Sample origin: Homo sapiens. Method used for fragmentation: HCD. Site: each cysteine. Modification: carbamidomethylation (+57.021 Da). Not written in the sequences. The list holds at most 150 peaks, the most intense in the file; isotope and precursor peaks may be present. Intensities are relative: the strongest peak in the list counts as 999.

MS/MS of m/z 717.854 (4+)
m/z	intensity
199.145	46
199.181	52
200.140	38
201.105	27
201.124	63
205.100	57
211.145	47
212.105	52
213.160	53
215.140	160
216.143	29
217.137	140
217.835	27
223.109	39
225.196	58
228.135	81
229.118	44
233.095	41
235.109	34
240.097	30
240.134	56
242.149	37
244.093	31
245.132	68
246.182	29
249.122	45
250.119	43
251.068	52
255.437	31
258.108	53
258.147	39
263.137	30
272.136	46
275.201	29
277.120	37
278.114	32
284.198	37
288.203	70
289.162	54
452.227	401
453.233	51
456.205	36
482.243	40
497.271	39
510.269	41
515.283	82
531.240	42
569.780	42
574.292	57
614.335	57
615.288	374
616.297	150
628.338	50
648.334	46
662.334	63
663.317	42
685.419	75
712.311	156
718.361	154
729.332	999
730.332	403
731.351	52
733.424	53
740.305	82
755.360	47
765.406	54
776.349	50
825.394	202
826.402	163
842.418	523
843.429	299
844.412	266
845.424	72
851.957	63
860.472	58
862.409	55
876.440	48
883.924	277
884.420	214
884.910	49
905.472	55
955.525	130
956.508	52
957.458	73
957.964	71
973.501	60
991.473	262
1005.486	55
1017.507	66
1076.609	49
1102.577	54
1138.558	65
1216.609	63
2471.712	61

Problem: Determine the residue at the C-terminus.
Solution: Arginine, R.

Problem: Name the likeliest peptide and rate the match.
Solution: TGVKEVDDFFEQEKNFLINYYNR
Confidence: 99%

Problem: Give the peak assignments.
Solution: 289.162 y2+; 452.227 y3+; 615.288 y4+; 729.332 y5+; 842.418 y6+; 1102.577 y8+; 1216.609 y9+; 258.147 b3+; 515.283 b5+; 844.412 b8+; 991.473 b9+; 1138.558 b10+; 569.780 b10++; 883.924 b15++; 957.458 b16++; 272.136 y2-NH3+; 712.311 y5-NH3+; 825.394 y6-NH3+; 240.134 b3-H2O+; 497.271 b5-H2O+; 1005.486 b17-NH3++; 200.140 int. IN-CO; 201.124 int. EV-CO; 228.135 int. IN; 229.118 int. EV; 240.097 int. EQ-H2O; 249.122 int. FE-CO; 250.119 int. NY-CO; 258.108 int. EQ; 277.120 int. FE; 278.114 int. NY; 453.233 y3+ M+1; 616.297 y4+ M+1; 730.332 y5+ M+1; 826.402 y6-NH3+ M+1; 843.429 y6+ M+1; 884.420 b15++ M+1; 957.964 b16++ M+1

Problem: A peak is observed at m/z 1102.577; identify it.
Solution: m/z 1102.577 is y8+: the last 8 residues (FLINYYNR), charge 1+.

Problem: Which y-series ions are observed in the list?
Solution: y2, y3, y4, y5, y6, y8 and y9.

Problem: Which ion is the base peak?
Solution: m/z 729.332 represents y5+, namely the last 5 residues (NYYNR), charge 1+.